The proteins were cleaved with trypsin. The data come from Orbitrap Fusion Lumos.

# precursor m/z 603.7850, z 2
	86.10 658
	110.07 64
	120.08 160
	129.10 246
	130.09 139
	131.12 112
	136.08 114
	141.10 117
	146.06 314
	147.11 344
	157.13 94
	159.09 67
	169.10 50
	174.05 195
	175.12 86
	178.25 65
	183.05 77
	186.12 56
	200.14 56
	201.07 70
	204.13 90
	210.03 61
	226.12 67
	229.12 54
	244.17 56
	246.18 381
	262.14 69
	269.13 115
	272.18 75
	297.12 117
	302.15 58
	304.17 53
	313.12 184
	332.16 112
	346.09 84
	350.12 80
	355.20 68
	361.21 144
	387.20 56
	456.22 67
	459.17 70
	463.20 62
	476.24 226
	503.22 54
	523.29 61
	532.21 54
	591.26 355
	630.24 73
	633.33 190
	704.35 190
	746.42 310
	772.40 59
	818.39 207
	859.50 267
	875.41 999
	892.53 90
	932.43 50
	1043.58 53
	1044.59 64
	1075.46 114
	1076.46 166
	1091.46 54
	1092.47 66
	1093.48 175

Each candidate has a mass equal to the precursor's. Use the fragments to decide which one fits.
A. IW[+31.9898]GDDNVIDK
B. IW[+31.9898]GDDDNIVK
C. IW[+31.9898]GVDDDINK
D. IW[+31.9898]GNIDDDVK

It's D: IW[+31.9898]GNIDDDVK.

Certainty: fairly high, 90%
Labelled peaks: 875.41 [y8], 86.10 [imm. L/I], 246.18 [y2], 591.26 [y5], 147.11 [y1], 129.10 [y1-H2O], 476.24 [y4], 818.39 [y7], 704.35 [y6], 1093.48 [y9], 1076.46 [y9-NH3], 361.21 [y3], 130.09 [y1-NH3], 1075.46 [y9-H2O], 332.16 [b2], 346.09 [int DDD], 459.17 [int IDDD], 159.09 [imm. W], 229.12 [int ID], 503.22 [b4], 304.17 [a2]